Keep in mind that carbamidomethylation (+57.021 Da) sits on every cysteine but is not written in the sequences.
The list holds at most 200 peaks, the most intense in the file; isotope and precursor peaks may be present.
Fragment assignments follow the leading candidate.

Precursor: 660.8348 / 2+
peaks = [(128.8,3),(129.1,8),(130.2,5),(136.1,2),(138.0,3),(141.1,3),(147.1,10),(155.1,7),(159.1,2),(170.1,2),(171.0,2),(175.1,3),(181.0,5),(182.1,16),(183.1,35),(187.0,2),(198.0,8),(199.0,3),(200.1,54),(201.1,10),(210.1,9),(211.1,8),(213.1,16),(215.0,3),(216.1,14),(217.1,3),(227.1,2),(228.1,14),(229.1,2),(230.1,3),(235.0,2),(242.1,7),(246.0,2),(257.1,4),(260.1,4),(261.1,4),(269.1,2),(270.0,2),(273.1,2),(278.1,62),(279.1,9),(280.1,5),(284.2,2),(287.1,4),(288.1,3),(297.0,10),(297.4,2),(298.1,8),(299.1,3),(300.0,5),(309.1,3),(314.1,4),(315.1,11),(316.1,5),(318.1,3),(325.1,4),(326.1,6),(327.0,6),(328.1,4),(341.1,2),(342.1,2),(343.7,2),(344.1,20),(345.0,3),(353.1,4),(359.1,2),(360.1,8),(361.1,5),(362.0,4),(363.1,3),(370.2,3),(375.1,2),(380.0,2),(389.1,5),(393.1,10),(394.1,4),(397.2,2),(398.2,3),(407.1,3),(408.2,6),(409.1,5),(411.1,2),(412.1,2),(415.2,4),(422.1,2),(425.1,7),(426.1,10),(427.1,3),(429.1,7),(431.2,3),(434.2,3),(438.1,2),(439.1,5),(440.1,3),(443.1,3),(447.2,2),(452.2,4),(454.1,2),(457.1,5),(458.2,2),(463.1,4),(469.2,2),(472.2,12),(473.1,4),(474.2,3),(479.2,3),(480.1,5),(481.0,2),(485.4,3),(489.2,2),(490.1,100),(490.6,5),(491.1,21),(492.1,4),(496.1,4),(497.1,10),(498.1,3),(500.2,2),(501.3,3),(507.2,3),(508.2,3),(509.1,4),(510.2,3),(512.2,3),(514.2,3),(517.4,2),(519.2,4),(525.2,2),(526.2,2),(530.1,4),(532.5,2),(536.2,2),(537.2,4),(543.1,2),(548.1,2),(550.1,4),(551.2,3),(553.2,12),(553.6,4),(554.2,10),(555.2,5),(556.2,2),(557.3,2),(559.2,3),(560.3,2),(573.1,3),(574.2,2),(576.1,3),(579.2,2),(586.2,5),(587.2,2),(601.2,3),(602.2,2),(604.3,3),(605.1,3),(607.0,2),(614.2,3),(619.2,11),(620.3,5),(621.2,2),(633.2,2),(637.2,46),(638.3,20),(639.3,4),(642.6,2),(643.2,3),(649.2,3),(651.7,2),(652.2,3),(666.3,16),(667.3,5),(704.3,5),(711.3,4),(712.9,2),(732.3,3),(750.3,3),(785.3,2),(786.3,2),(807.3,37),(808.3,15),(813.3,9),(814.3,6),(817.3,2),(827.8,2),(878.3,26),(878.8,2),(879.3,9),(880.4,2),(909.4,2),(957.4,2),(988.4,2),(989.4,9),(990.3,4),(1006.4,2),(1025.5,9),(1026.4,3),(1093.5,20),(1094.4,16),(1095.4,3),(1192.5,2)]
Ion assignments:
- 490.1: y(4)
- 278.1: y(2)
- 200.1: a(2)
- 637.2: y(5)
- 807.3: y(7)
- 878.3: y(8)
- 638.3: y(5) 13C
- 1093.5: y(10)
- 666.3: b(7)-H2O
- 1094.4: y(10) 13C
- 808.3: y(7) 13C
- 228.1: b(2)
- 472.2: y(4)-H2O
- 553.2: b(6)-H2O
- 619.2: y(5)-H2O
- 315.1: b(3)
- 426.1: b(4)-NH3
- 147.1: y(1)
- 393.1: y(3)
- 497.1: b(5)-NH3
- 297.0: b(3)-H2O
- 210.1: b(2)-H2O
- 813.3: b(8)-H2O
- 989.4: y(9)-NH3
- 1025.5: b(10)-H2O
- 425.1: b(4)-H2O
- 260.1: y(2)-H2O
- 496.1: b(5)-H2O
- 287.1: a(3)
- 990.3: y(9)-NH3 13C
- 750.3: y(6)
- 732.3: y(6)-H2O
- 498.1: b(5)-NH3 13C
- 427.1: b(4)-NH3 13C
- 443.1: b(4)
- 514.2: b(5)
- 988.4: y(9)-H2O
- 1192.5: y(11)
Top hit: QVSQAGIFPDMK
Probability: 99%
Competing matches: none found
Modified residues: none; Monoisotopic mass: 1319.6544 Da; Bond coverage: 11 of 11; Protein match: Small ribosomal subunit protein bS21 (rpsU, Q10VZ7); Protein positions: 22-33; Measured neutral mass: 1319.655 Da

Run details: The material is from Trichodesmium erythraeum IMS101. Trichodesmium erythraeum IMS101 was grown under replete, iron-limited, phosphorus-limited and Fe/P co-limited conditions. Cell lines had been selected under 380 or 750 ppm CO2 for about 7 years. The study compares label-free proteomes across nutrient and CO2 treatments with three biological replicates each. Recorded for this sample: strain: IMS101. Enzymatic digestion was performed using trypsin. The mass spectrometer used for acquisition was Orbitrap Fusion. Fragment m/z values are accurate only to about 0.5.